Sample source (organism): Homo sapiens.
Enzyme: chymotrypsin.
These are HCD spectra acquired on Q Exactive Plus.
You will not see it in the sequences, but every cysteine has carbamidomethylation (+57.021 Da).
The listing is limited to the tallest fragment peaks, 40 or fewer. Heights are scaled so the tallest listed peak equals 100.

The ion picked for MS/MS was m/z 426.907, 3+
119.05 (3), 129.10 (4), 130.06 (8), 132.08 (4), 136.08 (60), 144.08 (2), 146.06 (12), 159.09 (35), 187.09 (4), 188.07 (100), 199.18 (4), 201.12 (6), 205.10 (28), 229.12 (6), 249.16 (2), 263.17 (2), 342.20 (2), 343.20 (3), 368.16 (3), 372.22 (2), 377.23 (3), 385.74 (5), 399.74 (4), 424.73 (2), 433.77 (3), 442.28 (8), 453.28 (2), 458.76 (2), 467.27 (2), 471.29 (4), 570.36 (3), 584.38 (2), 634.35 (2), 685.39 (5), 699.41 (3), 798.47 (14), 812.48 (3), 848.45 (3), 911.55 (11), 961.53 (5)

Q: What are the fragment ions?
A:
| m/z | ion |
|---|---|
| 136.08 | imm(Y) |
| 159.09 | imm(W) |
| 205.10 | y1 |
| 798.47 | b7 |
| 911.55 | b8 |
| 201.12 | internal DL-CO |
| 229.12 | internal DL |
| 685.39 | b6 |
| 187.09 | y1-H2O |
| 399.74 | b7²⁺ |
| 471.29 | b4 |
| 368.16 | y2 |
| 343.20 | b6²⁺ |
| 570.36 | b5 |
| 342.20 | internal DLL |
| 372.22 | b3 |
| 453.28 | b4-H2O |

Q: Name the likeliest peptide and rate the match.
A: KDKVVDLLYW (almost certain)

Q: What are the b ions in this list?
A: b3, b4, b5, b6, b7 and b8.

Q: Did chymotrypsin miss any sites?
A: n = 3; after L7, L8 and Y9.

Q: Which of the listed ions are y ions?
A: y1 and y2.

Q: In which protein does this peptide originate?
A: Isoform C of Reticulon-4 (RTN4, Q9NQC3-3), residues 9 to 18.